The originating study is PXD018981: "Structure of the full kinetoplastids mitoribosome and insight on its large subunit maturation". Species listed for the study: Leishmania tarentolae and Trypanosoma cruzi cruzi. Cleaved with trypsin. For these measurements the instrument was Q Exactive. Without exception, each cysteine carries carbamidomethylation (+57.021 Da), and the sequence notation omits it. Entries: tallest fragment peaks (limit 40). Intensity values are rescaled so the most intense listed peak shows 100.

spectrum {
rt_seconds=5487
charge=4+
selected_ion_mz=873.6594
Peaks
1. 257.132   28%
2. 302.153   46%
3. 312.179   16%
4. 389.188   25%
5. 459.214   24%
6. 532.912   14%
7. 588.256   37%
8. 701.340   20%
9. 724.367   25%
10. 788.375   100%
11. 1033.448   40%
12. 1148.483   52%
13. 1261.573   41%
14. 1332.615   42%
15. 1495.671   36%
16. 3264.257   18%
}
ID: AMVSSGGGGVTSEHKQQNQLYALDNMSIEM[+15.9949]HR
Confidence: 90%
Molecular formula: C143H231N45O51S3; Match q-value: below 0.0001; Protein match: Mitochondrial ribosomal protein S18 (LtaPh_3623400, A0A640KWC9); Residues: 239-270; Order taken from the database: A1-V3, S5-L20, N25-M26, H31-R32
Fragment ions: 302.153 b3+, 312.179 y2+, 389.188 b4+, 459.214 y3+, 588.256 y4+, 701.340 y5+, 788.375 y6+, 1033.448 y8+, 1148.483 y9+, 1261.573 y10+, 1332.615 y11+, 1495.671 y12+